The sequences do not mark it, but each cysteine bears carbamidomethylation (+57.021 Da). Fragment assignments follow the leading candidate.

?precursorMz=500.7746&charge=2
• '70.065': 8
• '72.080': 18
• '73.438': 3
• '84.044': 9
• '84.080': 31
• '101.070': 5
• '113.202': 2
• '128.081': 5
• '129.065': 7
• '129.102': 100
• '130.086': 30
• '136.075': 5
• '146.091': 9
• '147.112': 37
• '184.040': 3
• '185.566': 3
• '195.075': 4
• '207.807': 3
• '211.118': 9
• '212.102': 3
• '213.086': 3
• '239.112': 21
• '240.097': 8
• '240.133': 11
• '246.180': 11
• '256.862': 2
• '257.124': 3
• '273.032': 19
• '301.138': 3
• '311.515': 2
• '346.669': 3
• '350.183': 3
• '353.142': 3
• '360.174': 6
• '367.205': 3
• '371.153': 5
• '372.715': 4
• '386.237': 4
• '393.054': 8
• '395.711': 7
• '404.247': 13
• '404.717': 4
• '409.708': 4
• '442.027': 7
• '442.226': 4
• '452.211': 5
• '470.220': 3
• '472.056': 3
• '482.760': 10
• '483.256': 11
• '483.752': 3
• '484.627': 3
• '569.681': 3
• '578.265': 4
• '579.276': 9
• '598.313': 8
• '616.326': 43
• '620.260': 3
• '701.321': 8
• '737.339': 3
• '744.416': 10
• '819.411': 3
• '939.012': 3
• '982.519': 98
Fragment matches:
147.112 y1 +K
246.180 y2 +V
404.247 y4 +GT
616.326 y6 +PD
744.416 y7 +K
372.715 y7²⁺
257.124 b2 +QQ
129.102 y1-H2O
130.086 y1-NH3
386.237 y4-H2O
598.313 y6-H2O
239.112 b2-H2O
240.097 b2-NH3
367.205 b3-H2O
101.070 a1
371.153 internal PDGT
470.220 internal PDGTV
70.065 P immonium
72.080 V immonium
84.044 Q-NH3 immonium
84.080 K-NH3 immonium
Possible peptides:
  QQKPDGTVK	confident
Formula: C42H73N13O15
Precursor error: -0.3 ppm
Bonds covered: 5 of 8
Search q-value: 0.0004
Neutral mass: 999.535 Da

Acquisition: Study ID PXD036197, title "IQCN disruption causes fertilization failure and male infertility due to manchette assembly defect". The sample derives from Mus musculus. Experimental condition: strain: C57BL/6J; material: testis; time: 8 weeks of age; extract: calmodulin immunoprecipitation eluate. Proteins were digested with trypsin. What were the spectra measured on? Q Exactive HF. Processing: isotope clusters collapsed and converted to charge 1; other peaks left as measured.